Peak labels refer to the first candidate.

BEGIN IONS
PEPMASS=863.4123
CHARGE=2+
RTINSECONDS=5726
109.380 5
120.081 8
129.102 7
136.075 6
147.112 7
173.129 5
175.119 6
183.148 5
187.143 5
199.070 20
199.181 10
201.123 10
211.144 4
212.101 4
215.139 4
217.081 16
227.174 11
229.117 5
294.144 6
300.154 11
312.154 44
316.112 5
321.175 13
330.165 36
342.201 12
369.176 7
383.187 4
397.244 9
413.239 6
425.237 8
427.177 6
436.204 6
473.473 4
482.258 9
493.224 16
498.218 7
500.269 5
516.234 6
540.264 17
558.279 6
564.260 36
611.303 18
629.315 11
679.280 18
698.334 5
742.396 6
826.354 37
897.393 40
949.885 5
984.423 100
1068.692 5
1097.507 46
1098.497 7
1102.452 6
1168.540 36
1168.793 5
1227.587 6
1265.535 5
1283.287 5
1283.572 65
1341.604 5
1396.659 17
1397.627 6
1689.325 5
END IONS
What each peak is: immonium F = 120.081; y1-H2O = 129.102; y1 = 147.112; internal SL-CO = 173.129; b2-H2O = 199.070; internal LL-CO = 199.181; internal SL = 201.123; b2 = 217.081; internal LL = 227.174; internal LD = 229.117; internal LDA = 300.154; b3-H2O = 312.154; y3 = 321.175; b3 = 330.165; internal LLD = 342.201; internal LLDA = 413.239; b4-H2O = 425.237; y4 = 436.204; y5 = 493.224; b5-H2O = 540.264; b5 = 558.279; y6 = 564.260; b6-H2O = 611.303; b6 = 629.315; b7 = 742.396; y8 = 826.354; y9 = 897.393; y10 = 984.423; y11 = 1097.507; y12 = 1168.540; y13 = 1283.572; y14 = 1396.659
Possible identities:
1. ESLLDALSAFDAGDSSK 99%
Elemental formula: C73H116N18O30; Theoretical neutral mass: 1724.8105 Da; Share of listed intensity explained: 78%; Bonds covered: 13 of 16; Observed mass: 1724.810 Da; Order taken from the database: E1-S2, F10-D11

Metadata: Sample organism: Marchantia polymorpha. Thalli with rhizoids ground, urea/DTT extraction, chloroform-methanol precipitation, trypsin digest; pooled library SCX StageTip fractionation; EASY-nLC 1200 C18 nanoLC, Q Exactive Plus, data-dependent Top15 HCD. Experimental condition: run type: fraction series; material: thallus with rhizoids; pooled conditions: Tak-1, Tak-2, Mpfer-1, Mpmri-1; extract: strong cation exchange fractionation; fraction: SCX fraction 5. The sample was digested using trypsin. Spectra were acquired by HCD fragmentation; the instrument was Q Exactive Plus.